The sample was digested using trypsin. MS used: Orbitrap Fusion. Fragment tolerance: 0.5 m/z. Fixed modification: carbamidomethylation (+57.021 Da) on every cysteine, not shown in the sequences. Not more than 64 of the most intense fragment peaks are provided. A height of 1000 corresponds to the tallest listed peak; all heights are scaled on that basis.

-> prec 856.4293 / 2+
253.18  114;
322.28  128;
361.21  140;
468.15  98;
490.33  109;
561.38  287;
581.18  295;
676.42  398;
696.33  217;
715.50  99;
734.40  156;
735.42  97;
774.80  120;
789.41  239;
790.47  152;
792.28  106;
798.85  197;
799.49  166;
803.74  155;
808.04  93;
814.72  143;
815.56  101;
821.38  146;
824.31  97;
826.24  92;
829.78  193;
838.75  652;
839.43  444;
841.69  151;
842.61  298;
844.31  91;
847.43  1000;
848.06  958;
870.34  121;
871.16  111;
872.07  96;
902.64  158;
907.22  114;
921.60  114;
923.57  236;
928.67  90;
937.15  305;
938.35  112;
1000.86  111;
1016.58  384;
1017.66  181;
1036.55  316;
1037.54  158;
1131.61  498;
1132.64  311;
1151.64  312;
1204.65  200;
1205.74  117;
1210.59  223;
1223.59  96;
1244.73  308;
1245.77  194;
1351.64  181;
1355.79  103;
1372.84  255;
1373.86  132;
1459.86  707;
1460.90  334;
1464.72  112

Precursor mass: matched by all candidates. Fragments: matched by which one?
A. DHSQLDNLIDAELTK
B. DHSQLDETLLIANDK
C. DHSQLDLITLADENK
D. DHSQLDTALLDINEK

Option A.

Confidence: 0.99
Interpreted peaks:
mz,ion
253.18,b2
361.21,y3
468.15,b4
490.33,y4
561.38,y5
581.18,b5
676.42,y6
696.33,b6
789.41,y7
790.47,y7 iso1
792.28,b7-H2O
847.43,precursor-H2O++
902.64,y8
923.57,b8
1016.58,y9
1017.66,y9 iso1
1036.55,b9
1037.54,b9 iso1
1131.61,y10
1132.64,y10 iso1
1151.64,b10
1204.65,b11-H2O
1205.74,b11-H2O iso1
1244.73,y11
1245.77,y11 iso1
1351.64,b12
1355.79,y12-NH3
1372.84,y12
1373.86,y12 iso1
1459.86,y13
1460.90,y13 iso1
1464.72,b13